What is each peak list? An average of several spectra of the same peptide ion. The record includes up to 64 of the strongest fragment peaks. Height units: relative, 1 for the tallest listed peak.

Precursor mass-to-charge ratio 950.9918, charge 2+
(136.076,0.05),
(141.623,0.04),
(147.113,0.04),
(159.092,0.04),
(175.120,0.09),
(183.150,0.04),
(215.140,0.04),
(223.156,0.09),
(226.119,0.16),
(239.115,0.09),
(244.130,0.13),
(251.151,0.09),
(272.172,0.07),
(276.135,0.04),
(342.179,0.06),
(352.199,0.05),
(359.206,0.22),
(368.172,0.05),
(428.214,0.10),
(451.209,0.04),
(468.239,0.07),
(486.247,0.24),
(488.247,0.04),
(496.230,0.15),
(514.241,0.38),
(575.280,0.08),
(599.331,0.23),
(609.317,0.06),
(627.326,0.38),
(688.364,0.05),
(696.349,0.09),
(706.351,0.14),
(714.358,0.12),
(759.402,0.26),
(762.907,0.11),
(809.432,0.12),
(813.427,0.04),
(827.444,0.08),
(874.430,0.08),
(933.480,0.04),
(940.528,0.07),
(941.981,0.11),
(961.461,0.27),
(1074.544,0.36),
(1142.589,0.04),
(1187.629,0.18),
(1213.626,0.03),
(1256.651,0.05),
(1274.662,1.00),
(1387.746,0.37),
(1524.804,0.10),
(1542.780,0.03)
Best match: AGFTHISILSDALSEPSR
Estimated probability: 99%
Other possibilities: none close
Mods: none | Chemical formula: C83H133N23O28 | Monoisotopic mass: 1899.9690 Da | Matched intensity: 85% | Residues whose order the peaks leave open: A1-F3, P16-S17
Assignments: 175.120 = y1, 223.156 = HI-CO internal, 239.115 = TH internal, 251.151 = HI internal, 276.135 = b3, 342.179 = y3-NH3, 352.199 = THI internal, 359.206 = y3, 486.247 = a5, 488.247 = y4, 496.230 = b5-H2O, 514.241 = b5, 575.280 = y5, 599.331 = a6, 609.317 = b6-H2O, 627.326 = b6, 688.364 = y6, 696.349 = b7-H2O, 714.358 = b7, 759.402 = y7, 762.907 = y14^2, 809.432 = b8-H2O, 813.427 = y15^2, 827.444 = b8, 874.430 = y8, 940.528 = b9, 941.981 = parent-H2O^2, 961.461 = y9, 1074.544 = y10, 1142.589 = b11, 1187.629 = y11, 1213.626 = b12, 1256.651 = y12-H2O, 1274.662 = y12, 1387.746 = y13, 1524.804 = y14, 1542.780 = b15

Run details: The sample originates from Escherichia coli. Ion dissociation was performed by HCD.